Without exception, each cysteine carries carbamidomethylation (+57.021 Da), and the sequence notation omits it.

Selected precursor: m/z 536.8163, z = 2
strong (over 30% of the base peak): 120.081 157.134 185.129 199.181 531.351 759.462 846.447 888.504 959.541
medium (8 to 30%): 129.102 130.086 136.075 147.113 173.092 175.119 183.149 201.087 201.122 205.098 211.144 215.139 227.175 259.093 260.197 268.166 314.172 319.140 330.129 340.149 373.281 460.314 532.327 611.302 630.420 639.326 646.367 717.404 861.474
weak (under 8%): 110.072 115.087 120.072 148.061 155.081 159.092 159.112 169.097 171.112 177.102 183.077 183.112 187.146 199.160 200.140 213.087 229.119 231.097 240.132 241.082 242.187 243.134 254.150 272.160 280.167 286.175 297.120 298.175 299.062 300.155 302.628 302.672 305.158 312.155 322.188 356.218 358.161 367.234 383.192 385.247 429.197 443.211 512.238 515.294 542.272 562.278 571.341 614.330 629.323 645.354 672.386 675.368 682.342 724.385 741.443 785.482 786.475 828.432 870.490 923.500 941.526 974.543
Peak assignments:
129.10	y_1-H2O
130.09	y_1-NH3
147.11	y_1
157.13	a_2
171.11	VA internal
173.09	AE-CO internal
183.08	AE-H2O internal
183.11	SL-H2O internal
185.13	b_2
199.18	LL-CO internal
201.09	AE internal
201.12	SL internal
227.18	LL internal
229.12	EV internal
231.10	EE-CO internal
241.08	EE-H2O internal
242.19	y_2-H2O
254.15	ASL-H2O internal
259.09	EE internal
260.20	y_2
272.16	ASL internal
286.18	a_3
300.16	EVA internal
314.17	b_3
330.13	AEE internal
340.15	EEV-H2O internal
358.16	EEV internal
373.28	y_3
385.25	ASLL internal
429.20	AEEV internal
443.21	b_4
460.31	y_4
531.35	y_5
630.42	y_6
682.34	b_7-H2O
741.44	y_7-H2O
759.46	y_7
870.49	y_8-H2O
888.50	y_8
941.53	y_9-H2O
959.54	y_9
Best candidate: IAEEVASLLK (confident)
Precursor error: +0.4 ppm | Matched intensity: 61% | Source protein: Haloacid dehalogenase-like hydrolase domain-containing protein (LOC100829963, A0A0Q3P9P9) | Location: 264-273 | Protein's organism: Brachypodium distachyon | Measured neutral mass: 1071.618 Da | Residues the ladder does not order: none

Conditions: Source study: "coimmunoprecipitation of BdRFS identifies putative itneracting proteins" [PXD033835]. Material from Brachypodium distachyon was analysed. Sample conditions: material: leaf; health: healthy; extract: co-immunoprecipitation eluate, in-gel trypsin digest. The protease used was trypsin. Fragmentation: HCD; instrument: Q Exactive HF.